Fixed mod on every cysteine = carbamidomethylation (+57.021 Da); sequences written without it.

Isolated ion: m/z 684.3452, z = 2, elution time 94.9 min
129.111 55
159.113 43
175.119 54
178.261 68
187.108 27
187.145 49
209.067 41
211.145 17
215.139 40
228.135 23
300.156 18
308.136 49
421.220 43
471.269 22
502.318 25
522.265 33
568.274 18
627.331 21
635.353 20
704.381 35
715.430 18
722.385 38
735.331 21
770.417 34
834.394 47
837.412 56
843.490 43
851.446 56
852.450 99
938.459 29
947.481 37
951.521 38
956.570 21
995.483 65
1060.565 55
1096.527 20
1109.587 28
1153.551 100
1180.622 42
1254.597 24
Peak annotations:
ion	m/z
y1 +R	175.119
y4 +FAE	522.265
y5 +L	635.353
y6 +S	722.385
y7 +N[+0.9840]	837.412
y8 +T	938.459
y9 +G	995.483
y10 +T	1096.527
y11 +G	1153.551
y12 +T	1254.597
b2 +IT	215.139
y11-H2O^2	568.274
a2	187.145
Proposed peptides:
1. ITGTGTN[+0.9840]SLFAER - 0.99
Calculated mass: 1366.6729 Da
Matched intensity: 35%
Bonds covered: 10 of 12
From protein: tRNA-2-methylthio-N(6)-dimethylallyladenosine synthase (miaB, Q2KD88)
Species: Rhizobium etli
Residues the ladder does not order: F10-E12

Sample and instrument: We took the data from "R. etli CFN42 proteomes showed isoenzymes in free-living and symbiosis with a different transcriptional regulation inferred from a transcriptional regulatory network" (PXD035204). Organism: Rhizobium etli CFN 42. Sample details: strain: CFN42; material: free-living cells; setting: free-living culture; time: 6 h growth; medium: minimal medium with ammonium chloride and succinate. Digest: trypsin. Measured on LTQ (HCD).